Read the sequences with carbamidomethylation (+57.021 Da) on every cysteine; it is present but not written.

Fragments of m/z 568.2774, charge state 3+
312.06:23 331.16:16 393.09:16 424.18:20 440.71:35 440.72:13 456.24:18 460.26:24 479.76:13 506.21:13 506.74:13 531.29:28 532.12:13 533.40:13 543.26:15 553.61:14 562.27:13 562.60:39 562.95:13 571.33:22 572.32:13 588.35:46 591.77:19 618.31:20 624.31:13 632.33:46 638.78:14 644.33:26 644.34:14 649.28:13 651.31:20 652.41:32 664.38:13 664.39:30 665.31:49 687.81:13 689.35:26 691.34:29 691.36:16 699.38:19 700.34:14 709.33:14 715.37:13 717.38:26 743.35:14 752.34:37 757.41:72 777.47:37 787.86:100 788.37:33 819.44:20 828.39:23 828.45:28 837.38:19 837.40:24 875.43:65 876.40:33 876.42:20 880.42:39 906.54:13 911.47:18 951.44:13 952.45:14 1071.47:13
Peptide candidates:
#1 KAEQSFHWANEVEK	99%
Formula: C76H111N21O24 | Theoretical neutral mass: 1701.8111 Da | Mass error: -0.4 ppm | Intensity explained: 28% | Bonds covered: 7 of 13 | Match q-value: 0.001 | Taxon: Candidatus Lokiarchaeum | Residues the ladder does not order: Q4-F6, N10-K14
Peak assignments:
312.06 23 ?
331.16 16 ?
393.09 16 ?
424.18 20 ?
440.71 35 ?
440.72 13 ?
456.24 18 ?
460.26 24 ?
479.76 13 ?
506.21 13 ?
506.74 13 y_8++
531.29 28 ?
532.12 13 ?
533.40 13 ?
543.26 15 b_9++
553.61 14 ?
562.27 13 parent-H2O+++
562.60 39 parent-NH3+++
562.95 13 ?
571.33 22 ?
572.32 13 ?
588.35 46 ?
591.77 19 b_10-NH3++
618.31 20 y_5
624.31 13 ?
632.33 46 ?
638.78 14 ?
644.33 26 ?
644.34 14 ?
649.28 13 ?
651.31 20 ?
652.41 32 ?
664.38 13 ?
664.39 30 ?
665.31 49 ?
687.81 13 y_11++
689.35 26 y_6
691.34 29 b_6
691.36 16 ?
699.38 19 ?
700.34 14 ?
709.33 14 ?
715.37 13 ?
717.38 26 ?
743.35 14 y_12-H2O++
752.34 37 y_12++
757.41 72 ?
777.47 37 ?
787.86 100 y_13++
788.37 33 ?
819.44 20 ?
828.39 23 b_7
828.45 28 ?
837.38 19 ?
837.40 24 ?
875.43 65 y_7
876.40 33 ?
876.42 20 ?
880.42 39 ?
906.54 13 ?
911.47 18 ?
951.44 13 ?
952.45 14 ?
1071.47 13 ?

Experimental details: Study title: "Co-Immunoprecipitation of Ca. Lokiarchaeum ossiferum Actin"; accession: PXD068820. The sample is from Candidatus Lokiarchaeum ossiferum. Conditions of this sample: material: formaldehyde-crosslinked cell lysate; treatment: IgG beads (control); extract: immunoprecipitation, on-bead digest. Cleaved with trypsin. The instrument in this experiment was timsTOF HT.